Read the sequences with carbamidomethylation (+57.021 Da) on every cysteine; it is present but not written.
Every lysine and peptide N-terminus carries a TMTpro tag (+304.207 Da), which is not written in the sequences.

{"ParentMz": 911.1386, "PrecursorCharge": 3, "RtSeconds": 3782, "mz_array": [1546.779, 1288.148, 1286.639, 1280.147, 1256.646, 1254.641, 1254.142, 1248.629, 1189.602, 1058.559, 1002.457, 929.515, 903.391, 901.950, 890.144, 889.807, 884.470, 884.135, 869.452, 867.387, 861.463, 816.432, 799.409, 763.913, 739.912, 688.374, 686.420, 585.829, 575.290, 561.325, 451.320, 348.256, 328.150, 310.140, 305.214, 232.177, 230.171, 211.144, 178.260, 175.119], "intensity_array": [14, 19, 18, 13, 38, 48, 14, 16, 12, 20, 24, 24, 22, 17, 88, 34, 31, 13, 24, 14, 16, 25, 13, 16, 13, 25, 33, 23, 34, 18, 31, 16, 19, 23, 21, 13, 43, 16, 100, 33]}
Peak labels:
mz,ion
890.144,parent-CH4SO^3+ 13C
575.290,y5
889.807,parent-CH4SO^3+
175.119,y1
688.374,y6
816.432,y7
929.515,y8
305.214,cleaved tag
1058.559,y9
901.950,b10^2+
799.409,y7-NH3
1189.602,y10
Sequence: KM(ox)EGDLN(deam)EMEIQLSQANR 60% / KMEGDLN(deam)EM(ox)EIQLSQANR 10% / KM(ox)EGDLNEMEIQLSQANR selected as M+1 10%
Observed mass: 2730.394 Da

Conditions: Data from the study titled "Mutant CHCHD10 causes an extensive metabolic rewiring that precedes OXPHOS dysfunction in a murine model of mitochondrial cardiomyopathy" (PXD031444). The biological source of the sample is Mus musculus. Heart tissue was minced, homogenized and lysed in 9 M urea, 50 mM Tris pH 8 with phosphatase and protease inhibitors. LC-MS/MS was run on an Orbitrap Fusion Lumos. The peptides come from proteins digested with trypsin. Spectra were recorded on Orbitrap Fusion Lumos using HCD fragmentation.